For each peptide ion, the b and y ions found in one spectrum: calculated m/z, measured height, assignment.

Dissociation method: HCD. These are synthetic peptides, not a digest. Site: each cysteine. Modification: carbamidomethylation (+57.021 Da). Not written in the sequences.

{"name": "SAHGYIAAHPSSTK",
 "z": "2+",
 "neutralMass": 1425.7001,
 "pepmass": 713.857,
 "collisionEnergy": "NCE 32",
 "ions": [[296.135, 50, "b3"], [353.157, 23, "b4"], [516.220, 36, "b5"], [519.277, 76, "y5"], [629.304, 19, "b6"], [634.823, 100, "y12 2+"], [656.336, 18, "y6"], [771.378, 16, "b8"], [798.410, 37, "y8"], [908.437, 18, "b9"], [911.495, 38, "y9"], [1131.579, 48, "y11"]]}

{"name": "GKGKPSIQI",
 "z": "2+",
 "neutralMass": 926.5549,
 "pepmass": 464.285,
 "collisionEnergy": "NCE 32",
 "ions": [[132.102, 36, "y1"], [186.124, 97, "b2"], [260.160, 30, "y2"], [278.166, 2, "b6 2+"], [334.708, 13, "b7 2+"], [343.216, 57, "y6 2+"], [371.240, 40, "b4"], [373.245, 3, "y3"], [398.737, 38, "b8 2+"], [435.774, 6, "y8 2+"], [468.293, 5, "b5"], [555.325, 16, "b6"], [557.329, 56, "y5"], [668.409, 88, "b7"], [685.424, 13, "y6"], [742.446, 100, "y7"], [796.468, 43, "b8"]]}

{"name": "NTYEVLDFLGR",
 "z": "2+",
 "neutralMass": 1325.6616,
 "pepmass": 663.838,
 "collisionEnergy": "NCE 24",
 "ions": [[175.119, 3, "y1"], [216.098, 69, "b2"], [232.140, 24, "y2"], [345.224, 12, "y3"], [360.706, 1, "y6 2+"], [379.161, 24, "b3"], [410.240, 1, "y7 2+"], [474.761, 1, "y8 2+"], [492.293, 26, "y4"], [508.204, 40, "b4"], [556.293, 18, "y9 2+"], [606.817, 5, "y10 2+"], [607.272, 18, "b5"], [607.320, 62, "y5"], [720.404, 100, "y6"], [819.472, 81, "y7"], [835.383, 3, "b7"], [948.515, 88, "y8"], [982.452, 2, "b8"], [1095.536, 2, "b9"], [1111.578, 92, "y9"], [1212.626, 1, "y10"]]}

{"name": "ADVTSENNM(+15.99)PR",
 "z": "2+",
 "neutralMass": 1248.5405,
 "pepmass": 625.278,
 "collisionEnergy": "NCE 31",
 "ions": [[175.119, 3, "y1"], [187.071, 19, "b2"], [272.172, 35, "y2"], [286.140, 27, "b3"], [387.187, 25, "b4"], [388.671, 1, "y6 2+"], [419.207, 10, "y3"], [432.187, 9, "y7 2+"], [482.711, 28, "y8 2+"], [532.245, 9, "y9 2+"], [533.250, 15, "y4"], [603.262, 2, "b6"], [647.293, 48, "y5"], [776.336, 57, "y6"], [831.348, 1, "b8"], [863.368, 100, "y7"], [964.415, 82, "y8"], [978.383, 2, "b9"], [1063.484, 7, "y9"], [1178.511, 1, "y10"]]}

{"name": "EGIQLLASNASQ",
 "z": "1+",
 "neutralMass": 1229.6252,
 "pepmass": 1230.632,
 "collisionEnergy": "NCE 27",
 "ions": [[147.076, 5, "y1"], [187.071, 3, "b2"], [234.108, 13, "y2"], [300.155, 14, "b3"], [305.146, 7, "y3"], [419.188, 7, "y4"], [428.214, 36, "b4"], [506.221, 16, "y5"], [541.298, 100, "b5"], [577.258, 42, "y6"], [654.382, 93, "b6"], [690.342, 49, "y7"], [725.419, 92, "b7"], [803.426, 23, "y8"], [812.451, 32, "b8"], [926.494, 18, "b9"], [931.484, 13, "y9"], [997.531, 100, "b10"], [1084.563, 17, "b11"]]}

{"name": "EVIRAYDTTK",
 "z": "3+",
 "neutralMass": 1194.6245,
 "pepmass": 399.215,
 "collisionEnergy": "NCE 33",
 "ions": [[147.113, 100, "y1"], [175.108, 7, "y3 2+"], [229.118, 7, "b2"], [248.160, 68, "y2"], [349.208, 63, "y3"], [427.722, 69, "y7 2+"], [464.235, 64, "y4"], [484.264, 67, "y8 2+"], [533.798, 8, "y9 2+"], [627.298, 15, "y5"], [698.336, 13, "y6"]]}

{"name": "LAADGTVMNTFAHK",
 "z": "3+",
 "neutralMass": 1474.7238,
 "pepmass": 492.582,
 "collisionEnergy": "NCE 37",
 "ions": [[147.113, 60, "y1"], [185.128, 84, "b2"], [284.172, 80, "y2"], [355.209, 35, "y3"], [502.277, 28, "y4"], [603.325, 38, "y5"], [717.368, 73, "y6"], [848.408, 100, "y7"], [947.477, 38, "y8"]]}

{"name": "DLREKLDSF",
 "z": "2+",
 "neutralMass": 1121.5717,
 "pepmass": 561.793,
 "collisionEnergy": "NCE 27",
 "ions": [[166.086, 13, "y1"], [229.118, 4, "b2"], [253.118, 27, "y2"], [321.682, 1, "b5 2+"], [368.145, 5, "y3"], [378.224, 7, "b6 2+"], [385.219, 4, "b3"], [435.738, 39, "b7 2+"], [447.738, 3, "y7 2+"], [479.254, 34, "b8 2+"], [481.229, 2, "y4"], [504.280, 100, "y8 2+"], [514.262, 4, "b4"], [609.324, 2, "y5"], [642.357, 14, "b5"], [738.367, 2, "y6"], [755.441, 19, "b6"], [870.468, 18, "b7"], [894.468, 1, "y7"], [957.500, 3, "b8"]]}

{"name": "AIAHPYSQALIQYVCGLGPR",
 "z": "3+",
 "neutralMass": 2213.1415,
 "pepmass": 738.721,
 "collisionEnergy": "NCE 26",
 "ions": [[175.119, 5, "y1"], [185.128, 2, "b2"], [272.172, 12, "y2"], [329.193, 40, "y3"], [330.168, 5, "y6 2+"], [379.703, 6, "y7 2+"], [393.224, 3, "b4"], [434.719, 8, "b8 2+"], [442.277, 5, "y4"], [461.234, 10, "y8 2+"], [470.238, 43, "b9 2+"], [499.299, 28, "y5"], [525.263, 10, "y9 2+"], [526.780, 44, "b10 2+"], [581.805, 6, "y10 2+"], [583.322, 23, "b11 2+"], [647.351, 18, "b12 2+"], [653.341, 5, "b6"], [659.329, 67, "y6"], [728.883, 21, "b13 2+"], [758.398, 69, "y7"], [868.431, 13, "b8"], [921.461, 100, "y8"], [939.468, 77, "b9"], [1049.520, 85, "y9"], [1052.552, 98, "b10"], [1162.604, 22, "y10"], [1165.636, 32, "b11"], [1293.695, 10, "b12"]]}

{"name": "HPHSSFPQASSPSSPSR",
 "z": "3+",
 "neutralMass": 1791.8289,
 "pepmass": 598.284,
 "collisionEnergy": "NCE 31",
 "ions": [[175.119, 13, "y1"], [235.119, 24, "b2"], [315.664, 31, "y6 2+"], [395.685, 18, "b7 2+"], [446.236, 11, "y4"], [459.714, 37, "b8 2+"], [495.233, 22, "b9 2+"], [533.268, 21, "y5"], [550.770, 16, "y11 2+"], [630.321, 100, "y6"], [693.310, 61, "b6"], [717.353, 34, "y7"], [804.385, 53, "y8"], [875.422, 45, "y9"], [1003.480, 15, "y10"]]}